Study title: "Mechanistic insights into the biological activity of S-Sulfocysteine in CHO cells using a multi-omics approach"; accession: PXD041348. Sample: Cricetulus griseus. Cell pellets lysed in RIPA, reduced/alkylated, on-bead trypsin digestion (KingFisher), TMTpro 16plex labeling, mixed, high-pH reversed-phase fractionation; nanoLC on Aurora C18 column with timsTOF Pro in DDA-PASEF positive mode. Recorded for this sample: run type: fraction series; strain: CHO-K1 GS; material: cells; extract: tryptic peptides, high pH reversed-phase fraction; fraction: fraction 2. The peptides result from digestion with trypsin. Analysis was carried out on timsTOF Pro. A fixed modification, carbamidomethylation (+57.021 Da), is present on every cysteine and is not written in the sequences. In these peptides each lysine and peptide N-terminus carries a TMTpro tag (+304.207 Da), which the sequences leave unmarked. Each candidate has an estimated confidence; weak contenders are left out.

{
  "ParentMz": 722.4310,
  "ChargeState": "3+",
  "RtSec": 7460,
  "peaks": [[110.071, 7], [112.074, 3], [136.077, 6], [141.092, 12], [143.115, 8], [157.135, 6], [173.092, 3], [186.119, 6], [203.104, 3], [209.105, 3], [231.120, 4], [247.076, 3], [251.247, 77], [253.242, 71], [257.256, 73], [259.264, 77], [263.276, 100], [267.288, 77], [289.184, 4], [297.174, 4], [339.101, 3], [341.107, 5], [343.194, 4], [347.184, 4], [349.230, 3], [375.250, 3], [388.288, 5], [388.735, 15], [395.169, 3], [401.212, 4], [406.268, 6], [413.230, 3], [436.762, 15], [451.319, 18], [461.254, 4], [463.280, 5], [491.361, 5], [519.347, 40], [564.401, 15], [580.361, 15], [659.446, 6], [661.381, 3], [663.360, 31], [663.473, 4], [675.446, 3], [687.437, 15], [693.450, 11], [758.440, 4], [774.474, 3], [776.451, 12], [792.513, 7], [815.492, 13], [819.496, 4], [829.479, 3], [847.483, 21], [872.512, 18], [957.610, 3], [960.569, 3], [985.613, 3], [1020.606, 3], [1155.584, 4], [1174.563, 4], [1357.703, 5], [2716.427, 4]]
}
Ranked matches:
#1 TLPAQGLSTAEVLEK [almost certain]
Formula: C84[13C]14H167N19[15N]4O30
Monoisotopic mass: 2164.2600 Da
Share of listed intensity explained: 17%
Bond coverage: 10 of 14
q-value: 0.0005
From protein: Sphingosine-1-phosphate lyase 1 (Sgpl1, A0A9J7F126)
Location: 183-197
Species: Cricetulus griseus
Peak identities: b(1) 406.268 | y(1) 451.319 | b(2) 519.347 | y(2) 580.361 | y(3)-18 675.446 | b(4) 687.437 | y(3) 693.450 | y(4) 792.513 | b(5) 815.492 | b(6) 872.512 | a(7) 957.610 | b(7) 985.613